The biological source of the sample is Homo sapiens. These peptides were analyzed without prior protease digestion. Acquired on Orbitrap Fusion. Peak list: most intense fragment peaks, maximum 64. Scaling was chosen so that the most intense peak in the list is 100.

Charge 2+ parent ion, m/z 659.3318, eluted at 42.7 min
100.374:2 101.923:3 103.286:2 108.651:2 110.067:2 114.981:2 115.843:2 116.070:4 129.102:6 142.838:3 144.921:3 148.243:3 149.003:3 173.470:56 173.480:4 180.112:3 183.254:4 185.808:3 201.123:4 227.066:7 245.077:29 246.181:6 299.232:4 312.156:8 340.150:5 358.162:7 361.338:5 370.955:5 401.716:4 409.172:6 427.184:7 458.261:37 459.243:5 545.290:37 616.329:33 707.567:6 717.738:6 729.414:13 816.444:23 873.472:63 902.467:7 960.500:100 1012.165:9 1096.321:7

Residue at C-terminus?
K, lysine.

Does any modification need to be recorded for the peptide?
No, none.

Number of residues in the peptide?
Residues: 13.

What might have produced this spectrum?
EDLSGSIASPDVK
Posterior probability: 0.99

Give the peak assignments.
y2+ at 246.181; y4+ at 458.261; y5+ at 545.290; y6+ at 616.329; y7+ at 729.414; y8+ at 816.444; y9+ at 873.472; y10+ at 960.500; b2+ at 245.077; b3+ at 358.162; y1-H2O+ at 129.102; b2-H2O+ at 227.066; b3-H2O+ at 340.150; b4-H2O+ at 427.184; int(LS) at 201.123; int(PDV) at 312.156

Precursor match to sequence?
Theoretical m/z = 659.3303, thus error = +2.3 ppm.